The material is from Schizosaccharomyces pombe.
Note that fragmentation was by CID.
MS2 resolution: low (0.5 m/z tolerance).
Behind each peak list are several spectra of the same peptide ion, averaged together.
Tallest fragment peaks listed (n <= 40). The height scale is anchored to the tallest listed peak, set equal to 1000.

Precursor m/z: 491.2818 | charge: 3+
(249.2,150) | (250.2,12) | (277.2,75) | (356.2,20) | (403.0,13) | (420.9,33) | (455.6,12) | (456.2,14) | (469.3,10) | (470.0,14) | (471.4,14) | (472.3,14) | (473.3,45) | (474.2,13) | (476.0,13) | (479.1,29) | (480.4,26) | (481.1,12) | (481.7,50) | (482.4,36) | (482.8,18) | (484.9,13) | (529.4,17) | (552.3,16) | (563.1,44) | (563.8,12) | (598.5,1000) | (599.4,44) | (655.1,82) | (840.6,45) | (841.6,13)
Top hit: YLAFHPVDLGLVK
Probability correct: 0.90
Competing matches: n/a
Calculated mass: 1470.8235 Da
Matched intensity: 77%
Source protein: Delta(14)-sterol reductase erg24 (erg24, Q09195)
Protein positions: 283-295
Organism: Schizosaccharomyces pombe
Order not fixed by the main ion series: F4-H5, P6-K13
Labelled peaks: y11^2+ (598.5) | a2 (249.2) | y12^2+ (655.1) | b2 (277.2) | y8 (840.6) | y10^2+ (563.1) | y8^2+ (420.9) | y9-18^2+ (480.4) | y8 13C (841.6)